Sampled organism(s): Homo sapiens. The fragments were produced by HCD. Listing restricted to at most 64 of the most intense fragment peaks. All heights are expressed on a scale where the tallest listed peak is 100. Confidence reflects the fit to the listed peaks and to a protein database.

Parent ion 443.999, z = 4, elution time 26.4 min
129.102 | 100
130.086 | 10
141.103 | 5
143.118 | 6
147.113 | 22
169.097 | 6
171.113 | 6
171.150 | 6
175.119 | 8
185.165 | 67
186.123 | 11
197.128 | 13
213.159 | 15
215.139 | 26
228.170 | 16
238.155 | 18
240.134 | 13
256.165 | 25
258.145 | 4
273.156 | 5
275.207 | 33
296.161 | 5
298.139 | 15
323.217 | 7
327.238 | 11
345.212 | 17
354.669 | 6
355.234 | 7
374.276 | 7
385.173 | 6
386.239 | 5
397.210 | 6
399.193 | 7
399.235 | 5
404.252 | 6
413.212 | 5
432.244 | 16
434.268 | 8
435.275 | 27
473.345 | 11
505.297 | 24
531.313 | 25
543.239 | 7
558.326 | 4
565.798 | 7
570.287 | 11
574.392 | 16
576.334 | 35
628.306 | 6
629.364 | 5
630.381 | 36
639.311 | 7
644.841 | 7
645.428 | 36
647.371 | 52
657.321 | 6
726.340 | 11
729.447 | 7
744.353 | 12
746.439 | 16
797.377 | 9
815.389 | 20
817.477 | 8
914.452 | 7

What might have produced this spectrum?
LVSGKPAESSAVAATEKK (confidence 99%)

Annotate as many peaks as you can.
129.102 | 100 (y1-H2O)
130.086 | 10 (y1-NH3)
141.103 | 5 (?)
143.118 | 6 (?)
147.113 | 22 (y1)
169.097 | 6 (?)
171.113 | 6 (?)
171.150 | 6 (?)
175.119 | 8 (?)
185.165 | 67 (a2)
186.123 | 11 (?)
197.128 | 13 (?)
213.159 | 15 (b2)
215.139 | 26 (?)
228.170 | 16 (?)
238.155 | 18 (?)
240.134 | 13 (SAV-H2O internal)
256.165 | 25 (?)
258.145 | 4 (SAV internal)
273.156 | 5 (SGK internal)
275.207 | 33 (y2)
296.161 | 5 (?)
298.139 | 15 (PAE internal)
323.217 | 7 (?)
327.238 | 11 (?)
345.212 | 17 (?)
354.669 | 6 (?)
355.234 | 7 (?)
374.276 | 7 (?)
385.173 | 6 (PAES internal)
386.239 | 5 (y3-H2O)
397.210 | 6 (?)
399.193 | 7 (?)
399.235 | 5 (?)
404.252 | 6 (y3)
413.212 | 5 (?)
432.244 | 16 (?)
434.268 | 8 (?)
435.275 | 27 (?)
473.345 | 11 (?)
505.297 | 24 (y4)
531.313 | 25 (?)
543.239 | 7 (PAESSA internal)
558.326 | 4 (y5-H2O)
565.798 | 7 (?)
570.287 | 11 (?)
574.392 | 16 (?)
576.334 | 35 (y5)
628.306 | 6 (?)
629.364 | 5 (y6-H2O)
630.381 | 36 (?)
639.311 | 7 (?)
644.841 | 7 (y13++)
645.428 | 36 (?)
647.371 | 52 (y6)
657.321 | 6 (?)
726.340 | 11 (?)
729.447 | 7 (?)
744.353 | 12 (?)
746.439 | 16 (y7)
797.377 | 9 (?)
815.389 | 20 (?)
817.477 | 8 (y8)
914.452 | 7 (?)

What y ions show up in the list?
y1, y2, y3, y4, y5, y6, y7, y8 and y13.

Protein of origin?
NADH dehydrogenase [ubiquinone] 1 alpha subcomplex subunit 7 (NDUFA7, O95182), residues 76 to 93.

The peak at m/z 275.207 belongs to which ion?
The peak at m/z 275.207 belongs to y2, i.e. the last 2 residues (KK), charge 1+.

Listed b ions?
b2.